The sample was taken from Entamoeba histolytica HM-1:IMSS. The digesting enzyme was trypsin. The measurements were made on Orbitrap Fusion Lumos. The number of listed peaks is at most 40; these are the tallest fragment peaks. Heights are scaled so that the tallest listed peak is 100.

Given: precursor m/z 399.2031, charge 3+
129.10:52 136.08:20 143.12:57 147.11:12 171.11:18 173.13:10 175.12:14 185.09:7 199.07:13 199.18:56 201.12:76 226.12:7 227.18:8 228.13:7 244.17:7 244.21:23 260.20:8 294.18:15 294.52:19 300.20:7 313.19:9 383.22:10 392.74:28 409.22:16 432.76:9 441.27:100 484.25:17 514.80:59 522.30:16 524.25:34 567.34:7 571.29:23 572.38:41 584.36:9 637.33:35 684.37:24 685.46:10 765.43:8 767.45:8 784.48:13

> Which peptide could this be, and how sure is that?
DLSDKIDSFR (confidence 99%)

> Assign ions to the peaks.
201.12 a(2), 637.33 y(5), 524.25 y(4), 484.25 y(8)(2+), 409.22 y(3), 175.12 y(1), 383.22 y(6)(2+), 765.43 y(6)

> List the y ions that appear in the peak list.
y1, y3, y4, y5, y6 and y8.